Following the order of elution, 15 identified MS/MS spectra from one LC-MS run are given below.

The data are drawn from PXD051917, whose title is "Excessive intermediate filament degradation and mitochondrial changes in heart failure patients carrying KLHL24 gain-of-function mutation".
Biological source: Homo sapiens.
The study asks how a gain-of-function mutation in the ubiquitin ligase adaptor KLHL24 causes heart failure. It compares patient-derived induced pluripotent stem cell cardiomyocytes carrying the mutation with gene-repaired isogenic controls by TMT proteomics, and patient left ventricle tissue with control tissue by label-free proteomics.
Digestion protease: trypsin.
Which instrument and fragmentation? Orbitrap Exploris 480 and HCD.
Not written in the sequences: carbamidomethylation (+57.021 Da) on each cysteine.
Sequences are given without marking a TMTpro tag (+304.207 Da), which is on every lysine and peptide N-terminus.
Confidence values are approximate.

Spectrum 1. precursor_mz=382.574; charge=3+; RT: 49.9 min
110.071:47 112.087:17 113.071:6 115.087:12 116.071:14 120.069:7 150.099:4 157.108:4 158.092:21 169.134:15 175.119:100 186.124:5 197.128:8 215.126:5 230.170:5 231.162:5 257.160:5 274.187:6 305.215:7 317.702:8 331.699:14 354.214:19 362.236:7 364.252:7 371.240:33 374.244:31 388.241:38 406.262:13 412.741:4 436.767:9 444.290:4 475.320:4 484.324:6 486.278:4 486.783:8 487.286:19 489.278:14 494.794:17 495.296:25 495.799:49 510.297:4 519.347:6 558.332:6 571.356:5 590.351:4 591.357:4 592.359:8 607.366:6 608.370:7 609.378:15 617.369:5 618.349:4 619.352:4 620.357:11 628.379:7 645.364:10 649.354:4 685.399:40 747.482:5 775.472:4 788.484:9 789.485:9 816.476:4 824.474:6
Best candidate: RGGSLPVR (confidence 99%)
Share of listed intensity explained: 48%; Organism: Homo sapiens; Order taken from the database: none
What each peak is: y1 at 175.119 | y2 at 274.187 | y3 at 371.240 | y3 2+ at 186.124 | y4 at 484.324 | y5 at 571.356 | y6 at 628.379 | y7 at 685.399 | b1 2+ at 231.162 | b4 2+ at 331.699 | b5 at 775.472 | b5 2+ at 388.241 | b6 2+ at 436.767 | y1-H2O at 157.108 | y1-NH3 at 158.092 | y2-NH3 at 257.160 | y3-NH3 at 354.214 | b3-NH3 at 558.332 | b4-NH3 at 645.364 | a5 at 747.482 | int PV-CO at 169.134 | int PV at 197.128 | immonium R-NH3 at 112.087 | intact tag at 305.215

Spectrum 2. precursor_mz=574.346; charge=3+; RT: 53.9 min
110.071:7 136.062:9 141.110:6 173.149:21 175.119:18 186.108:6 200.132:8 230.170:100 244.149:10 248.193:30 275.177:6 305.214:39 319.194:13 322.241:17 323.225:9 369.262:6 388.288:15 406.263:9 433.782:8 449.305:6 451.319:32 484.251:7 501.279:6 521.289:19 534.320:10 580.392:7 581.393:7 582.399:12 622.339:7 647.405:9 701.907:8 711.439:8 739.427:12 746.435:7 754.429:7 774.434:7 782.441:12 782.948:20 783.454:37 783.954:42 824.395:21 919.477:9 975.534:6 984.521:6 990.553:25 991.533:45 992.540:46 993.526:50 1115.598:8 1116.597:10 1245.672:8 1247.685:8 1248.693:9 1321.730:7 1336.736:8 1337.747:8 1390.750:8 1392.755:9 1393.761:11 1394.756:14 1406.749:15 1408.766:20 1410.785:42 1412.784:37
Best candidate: KETSTDK (confidence 90%)
Share of listed intensity explained: 10%; Organism: Homo sapiens; Order taken from the database: S4-D6
What each peak is: y1 at 451.319 | y4 at 754.429 | y6 at 984.521 | b1 2+ at 369.262 | b2 2+ at 433.782 | y6-NH3 2+ at 484.251 | intact tag at 305.214

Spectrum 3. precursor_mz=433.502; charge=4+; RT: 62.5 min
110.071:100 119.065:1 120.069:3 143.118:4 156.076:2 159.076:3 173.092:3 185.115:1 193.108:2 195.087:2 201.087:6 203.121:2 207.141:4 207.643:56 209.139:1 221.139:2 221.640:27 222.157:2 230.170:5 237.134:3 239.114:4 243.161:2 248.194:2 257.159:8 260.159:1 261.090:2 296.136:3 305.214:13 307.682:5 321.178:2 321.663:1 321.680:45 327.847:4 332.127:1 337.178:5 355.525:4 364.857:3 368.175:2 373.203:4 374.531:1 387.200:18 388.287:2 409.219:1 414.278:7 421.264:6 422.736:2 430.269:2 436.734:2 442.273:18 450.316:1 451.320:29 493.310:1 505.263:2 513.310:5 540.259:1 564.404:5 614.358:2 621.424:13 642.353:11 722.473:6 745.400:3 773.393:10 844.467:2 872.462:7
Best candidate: HAEMVHTGLK (confidence 99%)
Share of listed intensity explained: 75%; Organism: Homo sapiens; Order taken from the database: none
What each peak is: y1 at 451.320 | y2 at 564.404 | y3 at 621.424 | y4 at 722.473 | y5 2+ at 430.269 | b1 at 442.273 | b1 2+ at 221.640 | b2 at 513.310 | b2 2+ at 257.159 | b3 at 642.353 | b3 2+ at 321.680 | b4 at 773.393 | b4 2+ at 387.200 | b5 at 872.462 | b5 2+ at 436.734 | b6 2+ at 505.263 | b6 3+ at 337.178 | y5-H2O 2+ at 421.264 | a1 at 414.278 | a3 at 614.358 | a4 at 745.400 | a5 at 844.467 | int TG at 159.076 | int AE-CO at 173.092 | int AE at 201.087 | int VH-CO at 209.139 | int VH at 237.134 | int HT at 239.114 | int EM at 261.090 | int HTG at 296.136 | int AEM at 332.127 | int MVH at 368.175 | int HTGL at 409.219 | immonium H at 110.071 | intact tag at 305.214

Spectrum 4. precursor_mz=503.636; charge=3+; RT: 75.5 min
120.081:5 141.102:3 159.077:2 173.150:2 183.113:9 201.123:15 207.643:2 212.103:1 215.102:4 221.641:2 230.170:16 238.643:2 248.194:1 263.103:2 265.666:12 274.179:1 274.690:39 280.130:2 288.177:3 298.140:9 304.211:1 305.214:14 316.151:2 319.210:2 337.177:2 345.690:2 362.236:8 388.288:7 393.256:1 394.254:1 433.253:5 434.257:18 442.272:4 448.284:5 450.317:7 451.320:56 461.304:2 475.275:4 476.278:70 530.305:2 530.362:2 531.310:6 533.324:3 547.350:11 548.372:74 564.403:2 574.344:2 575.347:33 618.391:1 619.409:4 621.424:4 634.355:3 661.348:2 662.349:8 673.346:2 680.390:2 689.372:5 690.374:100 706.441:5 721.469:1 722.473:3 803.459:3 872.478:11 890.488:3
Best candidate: GNVDISAPK (confidence 99%)
Share of listed intensity explained: 76%; Organism: Homo sapiens; Order taken from the database: none
What each peak is: y1 at 451.320 | y2 at 548.372 | y2 2+ at 274.690 | y3 at 619.409 | y4 at 706.441 | b1 at 362.236 | b2 at 476.278 | b3 at 575.347 | b4 at 690.374 | b5 at 803.459 | b6 at 890.488 | y2-H2O at 530.362 | b4-NH3 at 673.346 | b6-H2O at 872.478 | a2 at 448.284 | a3 at 547.350 | int SA at 159.077 | int IS-H2O at 183.113 | int IS at 201.123 | int VD at 215.102 | int DIS-H2O at 298.140 | int DIS at 316.151 | intact tag at 305.214

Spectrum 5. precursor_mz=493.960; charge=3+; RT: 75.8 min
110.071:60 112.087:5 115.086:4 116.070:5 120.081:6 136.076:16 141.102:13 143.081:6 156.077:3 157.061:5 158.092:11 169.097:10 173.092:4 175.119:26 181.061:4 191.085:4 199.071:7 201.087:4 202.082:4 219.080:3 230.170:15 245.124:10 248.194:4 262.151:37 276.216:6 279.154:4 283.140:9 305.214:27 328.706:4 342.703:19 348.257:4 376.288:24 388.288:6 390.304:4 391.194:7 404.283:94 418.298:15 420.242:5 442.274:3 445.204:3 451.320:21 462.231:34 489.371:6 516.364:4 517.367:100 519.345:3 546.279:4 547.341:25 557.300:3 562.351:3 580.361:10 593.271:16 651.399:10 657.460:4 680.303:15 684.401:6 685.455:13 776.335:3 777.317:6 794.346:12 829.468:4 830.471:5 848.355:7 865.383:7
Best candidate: EPQGLAEK (confidence 90%)
Share of listed intensity explained: 9%; Organism: Homo sapiens; Order taken from the database: E1-L5
What each peak is: y1 at 451.320 | y2 at 580.361 | y3 at 651.399 | b5 at 829.468 | y2-H2O at 562.351 | intact tag at 305.214

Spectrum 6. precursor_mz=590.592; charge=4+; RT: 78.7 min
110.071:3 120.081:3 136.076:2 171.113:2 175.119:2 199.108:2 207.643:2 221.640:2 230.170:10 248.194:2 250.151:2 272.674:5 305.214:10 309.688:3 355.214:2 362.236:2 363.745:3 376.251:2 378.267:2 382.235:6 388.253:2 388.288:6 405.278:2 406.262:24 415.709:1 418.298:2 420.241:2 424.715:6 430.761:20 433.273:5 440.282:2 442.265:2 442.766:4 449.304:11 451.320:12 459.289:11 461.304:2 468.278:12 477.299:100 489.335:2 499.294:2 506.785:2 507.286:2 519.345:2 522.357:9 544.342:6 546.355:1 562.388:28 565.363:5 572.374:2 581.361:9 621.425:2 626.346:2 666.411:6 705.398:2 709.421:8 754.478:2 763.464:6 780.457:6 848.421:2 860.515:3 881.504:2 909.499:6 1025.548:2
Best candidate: HGFSDIKVEDTAK (confidence 90%)
Share of listed intensity explained: 13%; Organism: Homo sapiens; Order taken from the database: F3-D5, I6-T11
What each peak is: y1 at 451.320 | y2 at 522.357 | b1 2+ at 221.640 | b2 at 499.294 | b2 2+ at 250.151 | b5 at 848.421 | b5 2+ at 424.715 | b5-H2O 2+ at 415.709 | immonium H at 110.071 | immonium F at 120.081 | intact tag at 305.214
Likely co-fragmented peptide: YIQAEPPTNK [z=3] - y2 at 565.363 | b2 at 581.361 | y3 at 666.411 | b3 at 709.421 | y4 at 763.464 | b4 at 780.457 | y5 at 860.515 | b5 at 909.499

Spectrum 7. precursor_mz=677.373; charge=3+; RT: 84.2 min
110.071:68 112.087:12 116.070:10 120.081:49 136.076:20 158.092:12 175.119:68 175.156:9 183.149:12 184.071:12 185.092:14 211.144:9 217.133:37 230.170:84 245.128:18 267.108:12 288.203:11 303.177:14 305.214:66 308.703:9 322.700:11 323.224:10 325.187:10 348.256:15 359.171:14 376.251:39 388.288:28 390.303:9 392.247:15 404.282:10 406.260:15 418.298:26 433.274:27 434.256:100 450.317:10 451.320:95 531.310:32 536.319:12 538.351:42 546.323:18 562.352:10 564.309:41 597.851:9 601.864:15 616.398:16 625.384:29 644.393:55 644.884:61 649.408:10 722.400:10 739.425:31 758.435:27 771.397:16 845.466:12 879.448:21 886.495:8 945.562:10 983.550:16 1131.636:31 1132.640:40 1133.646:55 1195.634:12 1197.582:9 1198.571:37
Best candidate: EPINSTTPFNSSK (confidence 99%)
Share of listed intensity explained: 38%; Organism: Homo sapiens; Order taken from the database: none
What each peak is: y1 at 451.320 | y2 at 538.351 | y3 at 625.384 | y4 at 739.425 | y5 at 886.495 | y6 at 983.550 | b1 at 434.256 | b2 at 531.310 | b3 at 644.393 | b4 at 758.435 | b5 at 845.466 | y4-NH3 at 722.400 | a1 at 406.260 | a3 at 616.398 | int PIN at 325.187 | int PFN at 359.171 | immonium F at 120.081 | intact tag at 305.214

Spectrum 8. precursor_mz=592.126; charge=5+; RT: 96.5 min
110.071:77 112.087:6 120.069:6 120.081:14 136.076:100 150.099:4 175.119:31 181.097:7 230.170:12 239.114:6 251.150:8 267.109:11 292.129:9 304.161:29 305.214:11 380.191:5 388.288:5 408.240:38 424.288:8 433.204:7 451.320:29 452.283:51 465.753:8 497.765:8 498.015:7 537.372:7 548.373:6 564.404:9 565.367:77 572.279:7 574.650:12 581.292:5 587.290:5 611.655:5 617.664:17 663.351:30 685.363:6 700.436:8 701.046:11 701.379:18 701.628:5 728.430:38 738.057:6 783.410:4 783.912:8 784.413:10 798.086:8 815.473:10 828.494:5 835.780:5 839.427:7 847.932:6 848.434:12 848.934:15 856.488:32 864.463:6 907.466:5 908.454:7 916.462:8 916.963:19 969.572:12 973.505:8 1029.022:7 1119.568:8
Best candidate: FLYQLHETEKEDLIREER (confidence 99%)
Share of listed intensity explained: 74%; Organism: Homo sapiens; Order taken from the database: T8-E11, L13-R15
What each peak is: y1 at 175.119 | y2 at 304.161 | y3 at 433.204 | y6 at 815.473 | y6 2+ at 408.240 | y7 2+ at 465.753 | y11 3+ at 574.650 | y12 3+ at 617.664 | y13 3+ at 663.351 | y14 3+ at 701.046 | y16 3+ at 798.086 | y17 3+ at 835.780 | b1 at 452.283 | b2 at 565.367 | b3 at 728.430 | b4 at 856.488 | b5 at 969.572 | y4-NH3 at 572.279 | y5-NH3 at 685.363 | a1 at 424.288 | a2 at 537.372 | a3 at 700.436 | a4 at 828.494 | int HE-CO at 239.114 | int LH at 251.150 | int HE at 267.109 | int YQ at 292.129 | int LHE at 380.191 | immonium H at 110.071 | immonium R-NH3 at 112.087 | immonium F at 120.081 | immonium Y at 136.076 | intact tag at 305.214 | y14 3+ iso1 at 701.379

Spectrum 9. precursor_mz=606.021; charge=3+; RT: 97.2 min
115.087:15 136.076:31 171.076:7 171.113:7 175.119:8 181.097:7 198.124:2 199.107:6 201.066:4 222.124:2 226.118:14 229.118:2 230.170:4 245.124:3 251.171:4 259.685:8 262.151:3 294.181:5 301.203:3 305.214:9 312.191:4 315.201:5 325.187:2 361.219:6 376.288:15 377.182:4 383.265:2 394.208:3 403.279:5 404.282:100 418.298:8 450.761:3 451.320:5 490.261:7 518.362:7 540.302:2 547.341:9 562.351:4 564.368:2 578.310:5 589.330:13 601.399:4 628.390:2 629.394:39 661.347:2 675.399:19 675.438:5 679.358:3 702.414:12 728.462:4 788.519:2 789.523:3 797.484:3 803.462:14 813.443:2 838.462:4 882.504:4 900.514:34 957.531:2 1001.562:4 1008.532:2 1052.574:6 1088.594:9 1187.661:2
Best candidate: VPQVSTPTLVEVSR (confidence 99%)
Share of listed intensity explained: 65%; Order taken from the database: P2-Q3
What each peak is: y1 at 175.119 | y2 at 262.151 | y3 at 361.219 | y4 at 490.261 | y5 at 589.330 | y6 at 702.414 | y7 at 803.462 | y8 at 900.514 | y8 2+ at 450.761 | y9 at 1001.562 | y10 at 1088.594 | y11 at 1187.661 | b1 at 404.282 | b3 at 629.394 | b4 at 728.462 | y2-NH3 at 245.124 | y8-H2O at 882.504 | b5-H2O at 797.484 | a1 at 376.288 | a3 at 601.399 | int TP-CO at 171.113 | int TP-H2O at 181.097 | int PQ-CO at 198.124 | int TP at 199.107 | int PQ at 226.118 | int VE at 229.118 | int PTL-H2O at 294.181 | int PTL at 312.191 | int PQV at 325.187 | int PTLVE at 540.302 | intact tag at 305.214

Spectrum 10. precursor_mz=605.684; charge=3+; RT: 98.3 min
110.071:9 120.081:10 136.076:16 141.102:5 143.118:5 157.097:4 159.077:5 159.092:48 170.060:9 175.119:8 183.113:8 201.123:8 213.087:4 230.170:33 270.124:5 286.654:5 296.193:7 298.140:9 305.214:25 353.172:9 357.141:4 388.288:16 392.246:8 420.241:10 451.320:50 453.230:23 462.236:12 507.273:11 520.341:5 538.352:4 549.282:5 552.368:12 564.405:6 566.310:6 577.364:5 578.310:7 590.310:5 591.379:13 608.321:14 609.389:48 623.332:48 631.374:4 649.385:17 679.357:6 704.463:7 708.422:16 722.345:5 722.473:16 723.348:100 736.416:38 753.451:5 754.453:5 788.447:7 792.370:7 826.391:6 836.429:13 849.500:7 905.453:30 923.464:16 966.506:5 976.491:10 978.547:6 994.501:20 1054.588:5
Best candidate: DSTDISAVLGTK (confidence 99%)
Share of listed intensity explained: 49%; Organism: Homo sapiens; Order taken from the database: none
What each peak is: y1 at 451.320 | y2 at 552.368 | y3 at 609.389 | y4 at 722.473 | b1 at 420.241 | b2 at 507.273 | b3 at 608.321 | b4 at 723.348 | b5 at 836.429 | b6 at 923.464 | b7 at 994.501 | y3-H2O at 591.379 | y3-H2O 2+ at 296.193 | y4-H2O at 704.463 | b3-H2O at 590.310 | b6-H2O at 905.453 | b7-H2O at 976.491 | a1 at 392.246 | a7 at 966.506 | int SA at 159.077 | int IS-H2O at 183.113 | int IS at 201.123 | intact tag at 305.214

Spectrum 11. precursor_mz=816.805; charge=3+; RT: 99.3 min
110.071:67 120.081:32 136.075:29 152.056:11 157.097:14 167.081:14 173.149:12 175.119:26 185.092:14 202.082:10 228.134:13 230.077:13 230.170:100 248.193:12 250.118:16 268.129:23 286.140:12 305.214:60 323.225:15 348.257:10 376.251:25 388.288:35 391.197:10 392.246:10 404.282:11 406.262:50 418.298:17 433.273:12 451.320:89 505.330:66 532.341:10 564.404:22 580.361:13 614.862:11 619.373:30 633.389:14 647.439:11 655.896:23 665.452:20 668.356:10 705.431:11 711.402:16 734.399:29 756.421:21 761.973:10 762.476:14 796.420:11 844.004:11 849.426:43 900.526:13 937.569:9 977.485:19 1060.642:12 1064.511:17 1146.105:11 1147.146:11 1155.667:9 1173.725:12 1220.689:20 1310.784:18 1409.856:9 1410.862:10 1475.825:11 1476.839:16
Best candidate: AYEQKPADLLMEK (confidence 99%)
Share of listed intensity explained: 24%; Organism: Homo sapiens; Order taken from the database: Y2-E3, P6-D8
What each peak is: y1 at 451.320 | y2 at 580.361 | y3 at 711.402 | y5 at 937.569 | y8 at 1220.689 | b1 at 376.251 | b3 at 668.356 | b4 at 796.420 | b5 2+ at 614.862 | b8 2+ at 756.421 | a1 at 348.257 | immonium Y at 136.075 | intact tag at 305.214

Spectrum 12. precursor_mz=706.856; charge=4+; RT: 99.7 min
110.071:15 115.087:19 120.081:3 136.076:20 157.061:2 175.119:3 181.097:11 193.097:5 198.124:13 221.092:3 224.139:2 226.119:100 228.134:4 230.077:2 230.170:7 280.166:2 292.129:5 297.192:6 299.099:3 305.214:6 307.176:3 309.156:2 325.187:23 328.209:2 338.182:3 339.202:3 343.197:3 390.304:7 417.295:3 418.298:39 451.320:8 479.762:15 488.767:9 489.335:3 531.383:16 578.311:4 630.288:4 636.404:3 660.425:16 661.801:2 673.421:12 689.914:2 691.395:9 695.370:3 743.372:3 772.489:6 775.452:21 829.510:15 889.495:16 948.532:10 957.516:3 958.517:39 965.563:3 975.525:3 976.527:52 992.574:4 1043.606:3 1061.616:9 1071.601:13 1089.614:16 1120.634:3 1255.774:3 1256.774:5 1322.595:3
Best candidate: LAFTLDHETGLPQGCHIYEYR (confidence 99%)
Share of listed intensity explained: 18%; Organism: Homo sapiens; Order taken from the database: T4-D6, H7-G10, P12-H16, Y18-E19
What each peak is: y1 at 175.119 | y2 at 338.182 | y4 at 630.288 | y5 at 743.372 | y10 at 1322.595 | y10 2+ at 661.801 | b1 at 418.298 | b2 at 489.335 | b3 at 636.404 | b6 at 965.563 | b10 2+ at 695.370 | a1 at 390.304 | immonium H at 110.071 | immonium F at 120.081 | immonium Y at 136.076 | intact tag at 305.214

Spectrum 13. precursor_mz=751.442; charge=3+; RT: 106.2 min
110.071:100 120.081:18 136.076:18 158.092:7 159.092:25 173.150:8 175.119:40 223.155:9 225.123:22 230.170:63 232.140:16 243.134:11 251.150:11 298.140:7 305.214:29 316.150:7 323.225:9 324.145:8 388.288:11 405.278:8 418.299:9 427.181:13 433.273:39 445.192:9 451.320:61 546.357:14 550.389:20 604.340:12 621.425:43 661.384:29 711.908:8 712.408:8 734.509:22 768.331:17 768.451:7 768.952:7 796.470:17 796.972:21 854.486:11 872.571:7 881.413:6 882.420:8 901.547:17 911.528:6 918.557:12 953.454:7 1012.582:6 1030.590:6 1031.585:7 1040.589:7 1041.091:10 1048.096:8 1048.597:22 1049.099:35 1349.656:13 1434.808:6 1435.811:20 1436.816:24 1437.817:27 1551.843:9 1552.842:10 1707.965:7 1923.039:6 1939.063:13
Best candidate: QLDEKEALISQLTR (confidence 99%)
Share of listed intensity explained: 26%; Organism: Homo sapiens; Order taken from the database: E4-K5, S10-T13
What each peak is: y1 at 175.119 | y5 at 604.340 | y8 at 901.547 | y9 at 1030.590 | y11 2+ at 796.470 | b1 at 433.273 | b2 at 546.357 | b3 at 661.384 | b7 2+ at 711.908 | b8 2+ at 768.451 | y1-NH3 at 158.092 | y9-H2O at 1012.582 | a1 at 405.278 | intact tag at 305.214 | b7 2+ iso1 at 712.408 | b8 2+ iso1 at 768.952 | y11 2+ iso1 at 796.972 | y9 iso1 at 1031.585

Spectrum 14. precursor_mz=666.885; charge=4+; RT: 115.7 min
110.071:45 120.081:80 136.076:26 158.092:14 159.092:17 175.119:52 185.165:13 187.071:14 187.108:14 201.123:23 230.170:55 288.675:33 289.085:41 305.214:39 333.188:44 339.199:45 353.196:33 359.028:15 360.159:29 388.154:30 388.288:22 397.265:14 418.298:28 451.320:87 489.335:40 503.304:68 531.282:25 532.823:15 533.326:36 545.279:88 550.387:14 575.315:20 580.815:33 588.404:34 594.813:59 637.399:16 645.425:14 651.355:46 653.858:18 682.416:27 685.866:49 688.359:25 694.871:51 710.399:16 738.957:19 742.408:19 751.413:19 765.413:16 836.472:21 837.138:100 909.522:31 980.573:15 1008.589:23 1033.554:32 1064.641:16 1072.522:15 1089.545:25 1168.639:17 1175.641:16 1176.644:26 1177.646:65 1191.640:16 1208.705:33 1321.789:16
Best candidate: RDEPTGEVLSLVGKLEGTR (confidence 99%)
Share of listed intensity explained: 35%; Organism: Homo sapiens; Order taken from the database: R1-D2, P4-E7, G13-K14, L15-E16, G17-T18
What each peak is: y1 at 175.119 | y3 at 333.188 | y5 at 575.315 | y7 at 1064.641 | y7 2+ at 532.823 | y10 2+ at 682.416 | y11 2+ at 738.957 | y16 2+ at 980.573 | b2 2+ at 288.675 | b3 2+ at 353.196 | b7 at 1089.545 | b7 2+ at 545.279 | b8 2+ at 594.813 | b9 2+ at 651.355 | b10 2+ at 694.871 | b11 2+ at 751.413 | y1-NH3 at 158.092 | b3-NH3 at 688.359 | b7-NH3 at 1072.522 | b10-H2O 2+ at 685.866 | b11-H2O 2+ at 742.408 | intact tag at 305.214

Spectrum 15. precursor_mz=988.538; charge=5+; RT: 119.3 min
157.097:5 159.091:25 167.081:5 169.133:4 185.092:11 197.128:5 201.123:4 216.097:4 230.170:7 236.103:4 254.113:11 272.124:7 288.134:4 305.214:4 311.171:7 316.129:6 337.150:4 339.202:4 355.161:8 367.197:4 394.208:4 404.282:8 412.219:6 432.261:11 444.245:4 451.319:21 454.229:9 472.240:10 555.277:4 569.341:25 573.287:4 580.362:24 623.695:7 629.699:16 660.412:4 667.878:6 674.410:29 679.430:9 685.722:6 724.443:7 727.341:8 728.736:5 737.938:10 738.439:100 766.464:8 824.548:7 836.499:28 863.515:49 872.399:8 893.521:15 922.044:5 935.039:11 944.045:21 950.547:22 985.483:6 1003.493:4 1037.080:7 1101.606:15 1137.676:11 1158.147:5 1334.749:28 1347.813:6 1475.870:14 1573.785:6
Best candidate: SKPSEPIQPVNTWEISSLPSSTVTSETLPSSLSPSVEK (confidence 90%)
Share of listed intensity explained: 81%; Organism: Homo sapiens; Order taken from the database: S1-K2, P3-E5, P6-I7, P9-V10, S16-L28, P29-L32
What each peak is: y1 at 451.319 | y2 at 580.362 | y3 at 679.430 | y4 at 766.464 | y5 at 863.515 | y5 2+ at 432.261 | y6 at 950.547 | y10 at 1334.749 | y10 2+ at 667.878 | b2 at 824.548 | b5 at 1137.676 | b5 2+ at 569.341 | b7 at 1347.813 | b7 2+ at 674.410 | b8 at 1475.870 | b8 2+ at 738.439 | b10 2+ at 836.499 | b11 2+ at 893.521 | b12 2+ at 944.045 | b13 2+ at 1037.080 | b14 2+ at 1101.606 | b15 2+ at 1158.147 | b12-H2O 2+ at 935.039 | int PS-CO at 157.097 | int PS-H2O at 167.081 | int PV-CO at 169.133 | int PS at 185.092 | int PV at 197.128 | int IS at 201.123 | int NT at 216.097 | int PSS-H2O at 254.113 | int PSS at 272.124 | int TW at 288.134 | int PVN at 311.171 | int WE at 316.129 | int PIQ at 339.202 | int PVNT at 412.219 | int PSSTV at 472.240 | int PSSTVT at 573.287 | int PVNTWE at 727.341 | immonium W at 159.091 | intact tag at 305.214